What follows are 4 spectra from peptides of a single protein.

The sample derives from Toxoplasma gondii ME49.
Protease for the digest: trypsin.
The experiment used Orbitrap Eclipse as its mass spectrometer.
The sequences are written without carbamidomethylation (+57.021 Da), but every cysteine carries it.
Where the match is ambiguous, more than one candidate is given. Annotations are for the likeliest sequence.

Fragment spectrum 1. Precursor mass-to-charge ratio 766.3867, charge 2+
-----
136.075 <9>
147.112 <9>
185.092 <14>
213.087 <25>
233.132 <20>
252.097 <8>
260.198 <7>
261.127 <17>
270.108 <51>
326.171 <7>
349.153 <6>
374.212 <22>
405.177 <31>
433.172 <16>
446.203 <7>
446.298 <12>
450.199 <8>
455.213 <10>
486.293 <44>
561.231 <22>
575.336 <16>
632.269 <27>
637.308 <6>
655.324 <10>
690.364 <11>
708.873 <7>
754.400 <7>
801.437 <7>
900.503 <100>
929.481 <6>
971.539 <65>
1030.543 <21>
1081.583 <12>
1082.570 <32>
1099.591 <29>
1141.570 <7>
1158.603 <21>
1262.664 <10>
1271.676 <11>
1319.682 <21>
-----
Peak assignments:
136.075	imm. Y
147.112	y1
185.092	a2
213.087	b2
252.097	b3-H2O
270.108	b3
326.171	PID internal
349.153	GYQ internal
405.177	a4
433.172	b4
446.203	PGYQ internal
446.298	y4
455.213	PIDE internal
561.231	b5
575.336	y5
632.269	b6
655.324	PIDESL internal
690.364	y6
708.873	y13^2
900.503	y8
971.539	y9
1081.583	y10-H2O
1082.570	y10-NH3
1099.591	y10
1262.664	y11
1319.682	y12
Sequence: DPGYQAPIDESLVK
Confidence in the match: 99%
Alternative assignments: none close
Likely also present: M[+15.9949]LIQTQDSIPEIK/2 at m/z 766.40, with y2 260.198, b2 261.127, b3 374.212, y4 486.293, y7 801.437, y9 1030.543, y10 1158.603, y11 1271.676

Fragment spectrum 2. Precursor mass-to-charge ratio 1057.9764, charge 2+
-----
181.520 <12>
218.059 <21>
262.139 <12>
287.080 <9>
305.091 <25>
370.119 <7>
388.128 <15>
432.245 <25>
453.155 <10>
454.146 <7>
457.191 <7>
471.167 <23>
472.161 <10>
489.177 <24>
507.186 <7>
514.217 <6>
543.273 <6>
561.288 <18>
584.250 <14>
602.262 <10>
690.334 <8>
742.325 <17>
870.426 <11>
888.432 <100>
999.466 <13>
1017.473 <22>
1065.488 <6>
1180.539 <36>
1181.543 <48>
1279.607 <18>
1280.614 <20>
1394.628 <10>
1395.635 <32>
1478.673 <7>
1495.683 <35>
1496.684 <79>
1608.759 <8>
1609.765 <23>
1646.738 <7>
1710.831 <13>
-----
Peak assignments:
218.059	b2
262.139	y2
287.080	b3-H2O
305.091	b3
388.128	b4-H2O
432.245	y4
457.191	EPTE internal
489.177	b5-H2O
507.186	b5
514.217	PTEEG internal
543.273	y5-H2O
561.288	y5
602.262	b6-H2O
690.334	y6
870.426	y8-H2O
888.432	y8
999.466	y9-H2O
1017.473	y9
1180.539	y10
1181.543	y10 isotope
1279.607	y11
1280.614	y11 isotope
1394.628	y12
1495.683	y13
1608.759	y14
Sequence: CGSTTITDVYEPTEEGLDK
Confidence in the match: 99%
Alternative assignments: none close

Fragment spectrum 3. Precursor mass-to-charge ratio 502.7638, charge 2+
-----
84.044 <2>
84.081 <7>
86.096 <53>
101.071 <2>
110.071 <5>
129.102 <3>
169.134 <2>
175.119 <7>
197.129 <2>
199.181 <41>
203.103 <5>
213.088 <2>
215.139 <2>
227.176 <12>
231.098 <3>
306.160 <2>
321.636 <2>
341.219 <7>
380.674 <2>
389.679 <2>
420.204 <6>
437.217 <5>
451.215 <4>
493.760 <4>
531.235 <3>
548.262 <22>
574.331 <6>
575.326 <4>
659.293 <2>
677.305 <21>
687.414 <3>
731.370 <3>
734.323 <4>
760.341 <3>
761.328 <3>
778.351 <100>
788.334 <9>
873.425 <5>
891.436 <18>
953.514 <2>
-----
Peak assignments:
84.044	imm. E-H2O
86.096	imm. L/I
101.071	imm. Q
175.119	y1
197.129	LT-H2O internal
199.181	a2
203.103	TE-CO internal
213.088	TE-H2O internal
215.139	LT internal
227.176	b2
231.098	TE internal
306.160	y2
380.674	y6-H2O^2
389.679	y6^2
420.204	y3
437.217	y7-H2O^2
493.760	prec-H2O^2
531.235	y4-NH3
548.262	y4
659.293	y5-H2O
677.305	y5
760.341	y6-H2O
761.328	y6-NH3
778.351	y6
873.425	y7-H2O
891.436	y7
Sequence: LLTEQNMR
Confidence in the match: 99%
Alternative assignments: none close

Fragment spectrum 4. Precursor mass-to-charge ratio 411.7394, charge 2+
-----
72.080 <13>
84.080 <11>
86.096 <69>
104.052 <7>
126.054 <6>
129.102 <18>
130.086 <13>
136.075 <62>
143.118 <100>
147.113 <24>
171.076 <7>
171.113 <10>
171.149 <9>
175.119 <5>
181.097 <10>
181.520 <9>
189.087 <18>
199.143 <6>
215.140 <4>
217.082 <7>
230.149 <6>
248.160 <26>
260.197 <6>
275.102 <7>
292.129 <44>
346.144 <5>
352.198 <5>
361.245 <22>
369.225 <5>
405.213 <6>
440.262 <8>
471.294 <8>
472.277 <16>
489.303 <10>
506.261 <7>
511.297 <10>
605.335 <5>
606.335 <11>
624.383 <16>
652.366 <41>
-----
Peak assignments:
84.080	imm. K-NH3
86.096	imm. L/I
129.102	y1-H2O
130.086	y1-NH3
136.075	imm. Y
143.118	a2
147.113	y1
171.113	b2
215.140	IT internal
230.149	y2-H2O
248.160	y2
292.129	YQ internal
361.245	y3
405.213	LYQ internal
471.294	y4-H2O
472.277	y4-NH3
489.303	y4
506.261	YQIT internal
652.366	y5
Sequence: GLYQITK
Confidence in the match: 99%
Alternative assignments: none close

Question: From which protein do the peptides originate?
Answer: Alba 1 (TGME49_221380, S8GTT2).

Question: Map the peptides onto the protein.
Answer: LLTEQNMR (37-44), GLYQITK (71-77), CGSTTITDVYEPTEEGLDK (78-96), DPGYQAPIDESLVK (119-132).

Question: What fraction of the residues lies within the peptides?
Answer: The peptides cover 48 of the 247 residues, i.e. 19%.